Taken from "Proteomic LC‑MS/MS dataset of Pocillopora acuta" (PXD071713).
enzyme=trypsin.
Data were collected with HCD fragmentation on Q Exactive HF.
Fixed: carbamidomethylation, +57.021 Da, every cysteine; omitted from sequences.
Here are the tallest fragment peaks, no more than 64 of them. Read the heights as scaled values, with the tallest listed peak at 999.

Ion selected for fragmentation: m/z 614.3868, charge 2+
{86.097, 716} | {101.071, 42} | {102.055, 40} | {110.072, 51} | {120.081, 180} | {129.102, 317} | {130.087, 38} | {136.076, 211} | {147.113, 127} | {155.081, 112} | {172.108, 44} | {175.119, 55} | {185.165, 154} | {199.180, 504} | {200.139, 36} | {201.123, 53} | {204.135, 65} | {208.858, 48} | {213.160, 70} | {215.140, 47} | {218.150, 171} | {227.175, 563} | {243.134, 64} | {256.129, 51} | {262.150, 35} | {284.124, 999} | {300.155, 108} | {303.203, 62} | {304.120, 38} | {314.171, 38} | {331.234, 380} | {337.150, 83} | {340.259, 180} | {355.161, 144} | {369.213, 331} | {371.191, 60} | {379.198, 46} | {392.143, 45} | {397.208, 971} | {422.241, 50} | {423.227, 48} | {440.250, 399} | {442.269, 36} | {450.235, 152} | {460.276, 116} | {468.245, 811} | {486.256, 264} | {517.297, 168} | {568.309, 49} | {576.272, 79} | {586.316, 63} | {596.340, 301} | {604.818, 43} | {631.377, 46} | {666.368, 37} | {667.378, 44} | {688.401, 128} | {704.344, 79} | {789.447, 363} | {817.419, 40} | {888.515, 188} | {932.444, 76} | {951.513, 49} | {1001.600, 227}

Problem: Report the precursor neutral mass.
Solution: It is 1226.759 Da, since (m/z − 1.00728) × 2 gives that value.

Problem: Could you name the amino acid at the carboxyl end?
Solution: The residue is lysine (K).

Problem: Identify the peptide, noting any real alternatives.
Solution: IILVTGGTGLVGK (99%)

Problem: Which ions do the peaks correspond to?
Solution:
- y(1), 147.113
- y(2), 204.135
- y(3), 303.203
- y(7), 631.377
- y(8), 688.401
- y(9), 789.447
- y(10), 888.515
- y(11), 1001.600
- b(2), 227.175
- b(3), 340.259
- y(1)-H2O, 129.102
- y(1)-NH3, 130.087
- a(2), 199.180
- Imm-L/I, 86.097

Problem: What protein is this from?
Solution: GDP-L-fucose synthase (pdam_00018646, A0A3M6UDN1, Pocillopora damicornis), residues 12 to 24; number of other genes with the same peptide: 1.

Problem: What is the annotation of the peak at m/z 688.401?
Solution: That's y(8) at m/z 688.401, in other words the last 8 residues (GGTGLVGK), charge 1+.

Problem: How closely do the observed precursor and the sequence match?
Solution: Since the calculated m/z is 614.3872, the error works out to -0.6 ppm.